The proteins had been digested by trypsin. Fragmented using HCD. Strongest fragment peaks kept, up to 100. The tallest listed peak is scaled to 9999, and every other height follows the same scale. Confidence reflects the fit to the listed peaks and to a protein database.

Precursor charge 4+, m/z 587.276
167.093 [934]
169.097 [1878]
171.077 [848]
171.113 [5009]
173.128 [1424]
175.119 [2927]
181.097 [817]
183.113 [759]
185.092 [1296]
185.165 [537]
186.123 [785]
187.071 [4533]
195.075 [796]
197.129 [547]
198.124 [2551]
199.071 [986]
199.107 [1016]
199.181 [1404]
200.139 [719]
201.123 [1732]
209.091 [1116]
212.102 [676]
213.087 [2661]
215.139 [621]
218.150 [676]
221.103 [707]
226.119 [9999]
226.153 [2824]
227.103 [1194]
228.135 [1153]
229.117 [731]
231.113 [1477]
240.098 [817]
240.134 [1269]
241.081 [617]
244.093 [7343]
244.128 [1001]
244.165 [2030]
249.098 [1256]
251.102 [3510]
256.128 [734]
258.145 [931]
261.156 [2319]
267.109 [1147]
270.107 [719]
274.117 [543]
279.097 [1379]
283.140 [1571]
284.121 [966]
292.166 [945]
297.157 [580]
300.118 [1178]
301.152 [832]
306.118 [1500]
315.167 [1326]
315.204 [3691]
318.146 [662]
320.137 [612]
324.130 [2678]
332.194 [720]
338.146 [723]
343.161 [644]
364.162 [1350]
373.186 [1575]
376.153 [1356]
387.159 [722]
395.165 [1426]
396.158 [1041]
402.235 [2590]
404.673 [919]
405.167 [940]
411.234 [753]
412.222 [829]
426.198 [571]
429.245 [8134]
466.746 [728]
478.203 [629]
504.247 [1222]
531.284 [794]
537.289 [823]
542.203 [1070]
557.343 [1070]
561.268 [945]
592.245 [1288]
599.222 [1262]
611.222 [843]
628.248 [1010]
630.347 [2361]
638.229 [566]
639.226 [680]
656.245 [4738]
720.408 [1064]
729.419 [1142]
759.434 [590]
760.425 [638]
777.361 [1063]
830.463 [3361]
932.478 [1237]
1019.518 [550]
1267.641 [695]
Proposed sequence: (+57.02)-EHAM(+15.99)NPTPQFTSPDYKPANK
Assignment confidence: more likely than not
Next best: EH(+57.02)AM(+15.99)NPTPQFTSPDYKPANK - less likely
Assigned peaks for the leading candidate: y2 = 261.156, y3 = 332.194, y4 = 429.245, y5 = 557.343, y6 = 720.408, y8 = 932.478, y8²⁺ = 466.746, y9 = 1019.518, y11 = 1267.641, b1 = 187.071, b2 = 324.130, b3 = 395.165, b4 = 542.203, b5 = 656.245, y2-NH3 = 244.128, y3-NH3 = 315.167, y4-H2O = 411.234, y4-NH3 = 412.222, b2-H2O = 306.118, b4-CH4SO = 478.203, b5-CH4SO = 592.245, b5-H2O = 638.229, b5-NH3 = 639.226, a5 = 628.248, PAN internal = 283.140, SPD internal = 300.118, PQF internal = 373.186, PDY internal = 376.153, PDYK internal = 504.247, PQFTS internal = 561.268